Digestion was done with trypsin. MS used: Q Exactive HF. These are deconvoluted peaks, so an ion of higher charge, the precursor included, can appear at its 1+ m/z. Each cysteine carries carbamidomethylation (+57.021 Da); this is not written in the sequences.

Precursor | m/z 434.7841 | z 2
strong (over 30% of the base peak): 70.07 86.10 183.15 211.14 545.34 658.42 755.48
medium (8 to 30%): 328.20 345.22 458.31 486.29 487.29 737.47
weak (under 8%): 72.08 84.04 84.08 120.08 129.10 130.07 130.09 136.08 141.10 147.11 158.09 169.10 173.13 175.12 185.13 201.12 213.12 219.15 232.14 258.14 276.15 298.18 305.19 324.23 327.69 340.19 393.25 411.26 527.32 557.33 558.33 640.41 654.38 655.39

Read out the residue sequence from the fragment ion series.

For the precursor at m/z 434.7841 in charge state 2+, the neutral mass is 867.554 Da.

The y-ion series, read from the C-terminus, with a start of 19.018 (water plus a proton):
y1 175.12: +156.10 = R
y2 232.14: +57.02 = G
y3 345.22: +113.08 = L/I
y4 458.31: +113.09 = L/I
y5 545.34: +87.03 = S
y6 658.42: +113.08 = L/I
y7 755.48: +97.06 = P
Spacing between the final y ion and MH+: 113.08 = L/I

Stepping through the b ions from the N-terminus, beginning from a proton (1.007):
b2 211.14: +210.13 = a gap consistent with L/I + P
b3 324.23: +113.09 = L/I
b4 411.26: +87.03 = S

Match = LPLSLIGR, mass (calc.) = 867.554 Da. Caveat: nothing in these steps tells L from I.

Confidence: confident
Identified fragments:
* 175.12 = y1
* 232.14 = y2
* 345.22 = y3
* 458.31 = y4
* 545.34 = y5
* 658.42 = y6
* 755.48 = y7
* 211.14 = b2
* 324.23 = b3
* 411.26 = b4
* 158.09 = y1-17
* 328.20 = y3-17
* 640.41 = y6-18
* 737.47 = y7-18
* 393.25 = b4-18
* 183.15 = a2
* 173.13 = internal LS-28
* 201.12 = internal LS
* 298.18 = internal PLS
* 70.07 = P immonium
* 86.10 = L/I immonium